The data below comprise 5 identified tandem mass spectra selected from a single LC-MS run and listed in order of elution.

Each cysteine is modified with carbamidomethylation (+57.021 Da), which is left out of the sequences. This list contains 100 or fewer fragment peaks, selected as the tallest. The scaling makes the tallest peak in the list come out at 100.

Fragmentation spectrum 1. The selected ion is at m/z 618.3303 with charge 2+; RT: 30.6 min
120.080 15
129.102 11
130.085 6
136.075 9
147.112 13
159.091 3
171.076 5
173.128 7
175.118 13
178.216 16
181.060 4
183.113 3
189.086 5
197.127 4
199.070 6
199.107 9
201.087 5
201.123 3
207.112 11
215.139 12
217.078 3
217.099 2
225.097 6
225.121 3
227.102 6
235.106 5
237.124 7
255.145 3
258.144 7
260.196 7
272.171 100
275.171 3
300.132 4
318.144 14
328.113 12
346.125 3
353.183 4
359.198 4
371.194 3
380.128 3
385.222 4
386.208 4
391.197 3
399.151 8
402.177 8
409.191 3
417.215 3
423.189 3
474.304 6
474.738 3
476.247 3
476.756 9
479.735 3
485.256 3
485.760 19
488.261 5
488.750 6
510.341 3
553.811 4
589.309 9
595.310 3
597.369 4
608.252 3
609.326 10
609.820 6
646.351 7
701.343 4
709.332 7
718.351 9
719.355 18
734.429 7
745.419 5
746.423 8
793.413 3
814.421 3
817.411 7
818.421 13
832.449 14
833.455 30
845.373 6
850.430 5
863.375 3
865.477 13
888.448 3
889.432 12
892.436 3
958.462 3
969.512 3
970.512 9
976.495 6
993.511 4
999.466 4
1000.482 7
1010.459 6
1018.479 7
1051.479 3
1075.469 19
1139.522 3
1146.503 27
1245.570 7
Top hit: ELQMHSHLLK (0.99)
Molecular formula: C54H90N16O15S; Precursor mass error: -2.6 ppm; Intensity explained: 19%; Backbone bonds with an ion: 9 of 9; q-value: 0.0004; Taxon: Homo sapiens
Ions assigned: 129.102 y1-H2O, 130.085 y1-NH3, 147.112 y1, 215.139 a2, 225.121 b2-H2O, 260.196 y2, 353.183 b3-H2O, 371.194 b3, 423.189 b7-H2O++, 479.735 b8-H2O++, 488.261 y8-H2O++, 488.750 y8-NH3++, 510.341 y4, 553.811 y9++, 597.369 y5, 609.326 prec-H2O++, 609.820 prec-NH3++, 734.429 y6, 845.373 b7-H2O, 863.375 b7, 865.477 y7, 958.462 b8-H2O, 976.495 y8-NH3, 993.511 y8

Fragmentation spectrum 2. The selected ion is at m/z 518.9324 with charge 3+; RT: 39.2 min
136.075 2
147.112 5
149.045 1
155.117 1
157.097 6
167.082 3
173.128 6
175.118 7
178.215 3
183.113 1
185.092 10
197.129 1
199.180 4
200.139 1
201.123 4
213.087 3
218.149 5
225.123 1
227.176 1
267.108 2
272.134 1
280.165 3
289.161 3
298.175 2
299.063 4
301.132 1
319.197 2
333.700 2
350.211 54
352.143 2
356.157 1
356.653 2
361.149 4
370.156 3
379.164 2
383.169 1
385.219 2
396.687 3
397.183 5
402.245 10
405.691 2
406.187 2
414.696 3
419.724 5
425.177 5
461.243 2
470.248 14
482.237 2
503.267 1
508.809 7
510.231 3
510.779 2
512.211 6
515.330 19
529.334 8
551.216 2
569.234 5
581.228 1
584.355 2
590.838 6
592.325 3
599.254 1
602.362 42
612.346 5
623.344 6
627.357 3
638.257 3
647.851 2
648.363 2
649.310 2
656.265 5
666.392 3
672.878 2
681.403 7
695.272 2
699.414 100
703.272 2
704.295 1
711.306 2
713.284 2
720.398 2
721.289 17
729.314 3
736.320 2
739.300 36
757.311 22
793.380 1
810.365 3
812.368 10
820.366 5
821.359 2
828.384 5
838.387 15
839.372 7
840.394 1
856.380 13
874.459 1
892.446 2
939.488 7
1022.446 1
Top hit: GTEHSGSTVPSILNR (0.99)
Molecular formula: C64H107N21O24; Precursor mass error: -2.8 ppm; Intensity explained: 65%; Backbone bonds with an ion: 11 of 14; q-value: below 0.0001; Taxon: Homo sapiens
Ions assigned: 157.097 internal-PS-CO, 167.082 internal-PS-H2O, 173.128 internal-TV-CO, 175.118 y1, 183.113 internal-TV-H2O, 185.092 internal-PS, 197.129 internal-VP, 199.180 internal-IL-CO, 201.123 internal-TV, 227.176 internal-IL, 267.108 internal-EH, 272.134 y2-NH3, 280.165 internal-TVP-H2O, 289.161 y2, 298.175 internal-TVP, 350.211 y6++, 370.156 b8-H2O++, 379.164 b8++, 385.219 y3-NH3, 397.183 a4, 402.245 y3, 425.177 b4, 512.211 b5, 515.330 y4, 551.216 b6-H2O, 569.234 b6, 584.355 y5-H2O, 602.362 y5, 638.257 b7-H2O, 656.265 b7, 681.403 y6-H2O, 699.414 y6, 729.314 a8, 739.300 b8-H2O, 757.311 b8, 828.384 a9, 856.380 b9, 1022.446 b11-H2O

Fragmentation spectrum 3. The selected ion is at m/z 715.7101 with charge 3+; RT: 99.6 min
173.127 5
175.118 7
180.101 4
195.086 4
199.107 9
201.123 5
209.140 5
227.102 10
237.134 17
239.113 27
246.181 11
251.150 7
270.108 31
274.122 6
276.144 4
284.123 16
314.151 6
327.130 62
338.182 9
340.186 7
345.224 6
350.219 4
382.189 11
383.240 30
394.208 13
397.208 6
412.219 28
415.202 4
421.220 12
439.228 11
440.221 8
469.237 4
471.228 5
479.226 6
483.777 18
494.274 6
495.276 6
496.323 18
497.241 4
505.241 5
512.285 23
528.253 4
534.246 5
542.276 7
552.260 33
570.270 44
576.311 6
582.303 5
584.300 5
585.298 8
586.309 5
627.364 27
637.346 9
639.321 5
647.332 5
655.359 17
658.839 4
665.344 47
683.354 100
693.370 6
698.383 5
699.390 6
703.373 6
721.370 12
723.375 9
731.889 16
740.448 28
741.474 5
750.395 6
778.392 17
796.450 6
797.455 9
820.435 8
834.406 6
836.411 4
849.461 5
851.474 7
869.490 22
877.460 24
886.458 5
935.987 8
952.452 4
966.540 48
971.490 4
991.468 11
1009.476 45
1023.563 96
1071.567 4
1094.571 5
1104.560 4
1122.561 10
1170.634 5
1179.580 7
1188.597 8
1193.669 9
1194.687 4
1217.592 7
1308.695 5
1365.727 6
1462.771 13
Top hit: HTVTMIPGDGIGPELMLHVK (0.99)
Molecular formula: C95H157N25O27S2; Precursor mass error: -1.7 ppm; Intensity explained: 75%; Backbone bonds with an ion: 17 of 19; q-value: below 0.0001; Taxon: Homo sapiens
Ions assigned: 173.127 internal-TV-CO, 199.107 internal-PE-CO, 201.123 internal-TV, 209.140 internal-HV-CO, 227.102 internal-PE, 237.134 internal-HV, 239.113 b2, 246.181 y2, 251.150 internal-LH, 270.108 internal-PGD, 284.123 internal-GPE, 327.130 internal-PGDG, 338.182 b3, 340.186 internal-PEL, 350.219 internal-LHV, 382.189 internal-MLH, 383.240 y3, 397.208 internal-IGPE, 421.220 b4-H2O, 439.228 b4, 471.228 internal-PELM, 483.777 y8++, 495.276 internal-LMLH, 496.323 y4, 505.241 b10++, 512.285 y9++, 542.276 a5, 552.260 b5-H2O, 570.270 b5, 627.364 y5, 655.359 a6, 665.344 b6-H2O, 683.354 b6, 721.370 internal-PELMLH, 723.375 y14-NH3++, 731.889 y14++, 740.448 y6, 851.474 y7-H2O, 869.490 y7, 952.452 b9, 966.540 y8, 991.468 b10-H2O, 1009.476 b10, 1023.563 y9, 1094.571 a11, 1122.561 b11, 1179.580 b12, 1193.669 y11, 1308.695 y12, 1365.727 y13, 1462.771 y14

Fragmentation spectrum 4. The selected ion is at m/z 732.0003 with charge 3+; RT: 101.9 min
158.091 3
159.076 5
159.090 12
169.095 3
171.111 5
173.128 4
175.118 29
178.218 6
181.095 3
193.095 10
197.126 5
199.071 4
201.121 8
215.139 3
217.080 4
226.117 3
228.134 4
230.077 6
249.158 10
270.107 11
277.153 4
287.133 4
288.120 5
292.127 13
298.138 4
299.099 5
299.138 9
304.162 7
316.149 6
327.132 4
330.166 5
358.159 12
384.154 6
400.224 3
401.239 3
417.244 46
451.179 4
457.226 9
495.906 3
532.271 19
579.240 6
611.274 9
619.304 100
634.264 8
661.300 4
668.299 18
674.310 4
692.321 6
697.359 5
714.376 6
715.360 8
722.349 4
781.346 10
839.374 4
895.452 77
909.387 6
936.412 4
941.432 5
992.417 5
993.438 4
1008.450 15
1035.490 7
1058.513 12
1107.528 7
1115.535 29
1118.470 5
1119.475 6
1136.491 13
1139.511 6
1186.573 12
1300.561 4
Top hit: ASEYQLNDSAGYYLSDLER (0.99)
Molecular formula: C95H140N24O36; Precursor mass error: -3.2 ppm; Intensity explained: 72%; Backbone bonds with an ion: 14 of 18; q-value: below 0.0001; Taxon: Homo sapiens
Ions assigned: 158.091 y1-NH3, 159.076 b2, 173.128 internal-LS-CO, 175.118 y1, 199.071 internal-SE-H2O, 201.121 internal-LS, 217.080 internal-SE, 228.134 internal-LN, 230.077 internal-ND, 249.158 internal-YL-CO, 270.107 b3-H2O, 277.153 internal-YL, 287.133 y2-NH3, 288.120 b3, 292.127 internal-YQ, 298.138 internal-LSD-H2O, 299.138 internal-YY-CO, 304.162 y2, 316.149 internal-LSD, 327.132 internal-YY, 358.159 internal-DLE, 384.154 internal-GYY, 417.244 y3, 451.179 b4, 532.271 y4, 579.240 b5, 619.304 y5, 674.310 b6-H2O, 692.321 b6, 714.376 y6-H2O, 715.360 y6-NH3, 895.452 y7, 1058.513 y8, 1115.535 y9, 1118.470 b11-H2O, 1119.475 b11-H2O iso1, 1136.491 b11, 1186.573 y10

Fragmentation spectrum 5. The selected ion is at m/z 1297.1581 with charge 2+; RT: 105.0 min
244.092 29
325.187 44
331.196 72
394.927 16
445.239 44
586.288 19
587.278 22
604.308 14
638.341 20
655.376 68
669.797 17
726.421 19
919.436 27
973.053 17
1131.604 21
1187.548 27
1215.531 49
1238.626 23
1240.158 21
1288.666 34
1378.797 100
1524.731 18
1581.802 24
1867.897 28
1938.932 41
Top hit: DQLQTFSEEHPVLLTEAPLNPSK (0.90)
Molecular formula: C115H181N29O39; Precursor mass error: -2.1 ppm; Intensity explained: 72%; Backbone bonds with an ion: 8 of 22; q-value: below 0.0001; Taxon: Homo sapiens
Ions assigned: 244.092 b2, 325.187 internal-PLN, 331.196 y3, 445.239 y4, 586.288 b5, 638.341 y6-NH3, 655.376 y6, 726.421 y7, 1215.531 b10, 1288.666 prec-NH3++, 1378.797 y13, 1524.731 b13, 1867.897 b16, 1938.932 b17

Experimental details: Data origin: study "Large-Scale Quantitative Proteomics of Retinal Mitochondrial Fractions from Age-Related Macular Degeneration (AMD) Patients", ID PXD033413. Organism of origin: Homo sapiens. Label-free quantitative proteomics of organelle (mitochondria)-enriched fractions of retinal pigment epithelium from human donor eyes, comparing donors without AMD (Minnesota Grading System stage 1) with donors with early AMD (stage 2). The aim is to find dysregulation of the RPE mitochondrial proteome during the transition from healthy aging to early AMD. Recorded for this sample: material: retinal pigment epithelium, organelle-enriched fraction; clinical group: early AMD (Minnesota Grading System stage 2). Proteins were subjected to digestion with trypsin. Instrument | Orbitrap Fusion Lumos.